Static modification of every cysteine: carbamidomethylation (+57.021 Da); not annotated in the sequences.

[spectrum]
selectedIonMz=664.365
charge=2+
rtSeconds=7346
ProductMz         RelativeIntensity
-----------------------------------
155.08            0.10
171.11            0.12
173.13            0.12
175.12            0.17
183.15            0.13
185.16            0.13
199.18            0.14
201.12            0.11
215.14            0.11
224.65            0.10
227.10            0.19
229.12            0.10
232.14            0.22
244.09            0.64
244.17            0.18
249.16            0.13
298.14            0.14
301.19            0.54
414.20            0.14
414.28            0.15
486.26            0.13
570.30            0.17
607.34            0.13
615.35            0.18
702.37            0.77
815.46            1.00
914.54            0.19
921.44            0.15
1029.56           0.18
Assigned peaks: 244.17 (y2), 301.19 (y3), 414.28 (y4), 615.35 (y6), 702.37 (y7), 815.46 (y8), 914.54 (y9), 1029.56 (y10), 171.11 (b2), 414.20 (b4), 570.30 (y11-18(2+)), 155.08 (int(GP)), 173.13 (int(LS-28)), 201.12 (int(LS)), 244.09 (int(QD))
Call: GLQDVLSSNLGPK (confidence 99%)
Mods: none | Formula: C57H98N16O20 | Theoretical neutral mass: 1326.7143 Da | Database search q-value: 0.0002 | Observed mass: 1326.715 Da | Order not shown by the fragments: G1-L2, S8-N9, P12-K13

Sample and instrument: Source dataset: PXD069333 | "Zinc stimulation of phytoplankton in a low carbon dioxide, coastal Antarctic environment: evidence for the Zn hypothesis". Sample details: organism: marine phytoplankton community (marine metagenome); material: seawater particulate biomass on GFF filter; setting: coastal Antarctic surface ocean, shipboard incubation. Proteins were proteolysed with trypsin. Spectra from Orbitrap Fusion.